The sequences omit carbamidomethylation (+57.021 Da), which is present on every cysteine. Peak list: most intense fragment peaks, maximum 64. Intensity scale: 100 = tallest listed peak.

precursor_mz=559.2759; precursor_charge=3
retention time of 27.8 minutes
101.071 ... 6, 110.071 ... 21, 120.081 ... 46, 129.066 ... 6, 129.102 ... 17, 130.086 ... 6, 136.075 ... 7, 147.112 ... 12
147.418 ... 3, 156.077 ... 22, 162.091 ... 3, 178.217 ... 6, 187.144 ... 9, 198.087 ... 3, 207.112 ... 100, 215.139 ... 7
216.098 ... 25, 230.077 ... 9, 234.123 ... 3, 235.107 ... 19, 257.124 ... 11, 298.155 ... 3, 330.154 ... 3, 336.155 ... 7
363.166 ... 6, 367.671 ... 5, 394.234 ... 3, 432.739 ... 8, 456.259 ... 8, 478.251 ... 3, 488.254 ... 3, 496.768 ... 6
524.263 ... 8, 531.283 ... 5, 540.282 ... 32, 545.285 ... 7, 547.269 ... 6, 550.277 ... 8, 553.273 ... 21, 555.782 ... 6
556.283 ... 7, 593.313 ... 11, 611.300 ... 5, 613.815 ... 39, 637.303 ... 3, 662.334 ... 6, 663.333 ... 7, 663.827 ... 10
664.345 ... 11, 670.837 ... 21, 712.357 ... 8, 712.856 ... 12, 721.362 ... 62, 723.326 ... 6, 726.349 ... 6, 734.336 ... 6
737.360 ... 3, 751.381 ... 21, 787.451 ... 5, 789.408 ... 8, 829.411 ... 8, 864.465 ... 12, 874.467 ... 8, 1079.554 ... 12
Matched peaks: 156.08 (y1); 257.12 (y2); 129.07 (y2++); 456.26 (y4); 593.31 (y5); 664.35 (y6); 751.38 (y7); 864.47 (y8); 432.74 (y8++); 496.77 (y9++); 1079.55 (y10); 540.28 (y10++); 613.82 (y11++); 670.84 (y12++); 721.36 (y13++); 235.11 (b2); 336.16 (b3); 488.25 (y9-NH3++); 712.36 (y13-H2O++); 637.30 (b12-H2O++); 207.11 (a2); 553.27 (prec-H2O+++); 198.09 (int. TN-H2O); 216.10 (int. TN); 363.17 (int. FTN); 101.07 (imm Q); 110.07 (imm H); 120.08 (imm F); 712.86 (y13-H2O++ 13C)
Matches:
* SFTNFSQLSAHAKTH (99%)
Mass error: -3.3 ppm
Intensity explained: 72%
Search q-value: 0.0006
Neutral mass: 1674.806 Da
Cleavage: one end was not made by the enzyme

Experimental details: The sample: run type: standard; material: synthetic tryptic peptide pool. MS2 spectra: HCD, acquired on Orbitrap Fusion ETD. Material: synthetic peptides.